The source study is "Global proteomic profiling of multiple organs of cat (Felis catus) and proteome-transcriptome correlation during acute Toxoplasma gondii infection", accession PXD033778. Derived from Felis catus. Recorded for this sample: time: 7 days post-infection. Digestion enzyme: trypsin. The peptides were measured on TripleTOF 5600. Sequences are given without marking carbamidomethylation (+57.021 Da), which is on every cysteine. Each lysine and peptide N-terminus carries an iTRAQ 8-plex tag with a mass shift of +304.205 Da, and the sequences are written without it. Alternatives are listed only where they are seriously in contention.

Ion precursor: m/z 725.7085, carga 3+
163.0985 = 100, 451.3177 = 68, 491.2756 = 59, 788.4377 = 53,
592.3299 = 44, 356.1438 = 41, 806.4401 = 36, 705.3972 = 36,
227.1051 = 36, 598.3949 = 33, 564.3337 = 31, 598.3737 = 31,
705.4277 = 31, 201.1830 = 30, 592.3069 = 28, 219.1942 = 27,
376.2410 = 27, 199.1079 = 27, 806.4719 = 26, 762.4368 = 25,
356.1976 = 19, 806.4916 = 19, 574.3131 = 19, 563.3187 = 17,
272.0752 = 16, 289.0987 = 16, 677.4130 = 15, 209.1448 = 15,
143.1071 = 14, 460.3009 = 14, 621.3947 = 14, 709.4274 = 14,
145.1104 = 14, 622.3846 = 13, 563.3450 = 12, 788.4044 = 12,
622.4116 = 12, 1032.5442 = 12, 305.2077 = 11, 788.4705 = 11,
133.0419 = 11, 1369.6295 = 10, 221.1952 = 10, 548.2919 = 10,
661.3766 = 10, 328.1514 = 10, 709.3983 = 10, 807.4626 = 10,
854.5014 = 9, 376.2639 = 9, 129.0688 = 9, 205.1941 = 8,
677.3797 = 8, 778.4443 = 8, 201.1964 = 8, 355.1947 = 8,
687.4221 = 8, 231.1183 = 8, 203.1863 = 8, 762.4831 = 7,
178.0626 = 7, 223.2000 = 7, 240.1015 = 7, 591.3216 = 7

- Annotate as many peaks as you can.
  451.3177 y(1) +K, 598.3949 y(2) +F, 854.5014 y(4) +QQ, 491.2756 b(2) +AD, 592.3299 b(3) +T, 705.3972 b(4) +L, 806.4719 b(5) +T, 1032.5442 b(7) +PE, 709.4274 y(3)-NH3, 574.3131 b(3)-H2O, 788.4377 b(5)-H2O, 564.3337 a(3), 677.4130 a(4), 328.1514 internal-TPE, 356.1438 internal-PEE, 133.0419 Imm-C(cam)

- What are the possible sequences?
  1) ADTLTPEECQQFK (0.99)

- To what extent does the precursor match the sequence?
  Expected m/z 725.7119; deviation -4.7 ppm.

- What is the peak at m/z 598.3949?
  m/z 598.3949 = y(2); the last 2 residues (FK), charge 1+.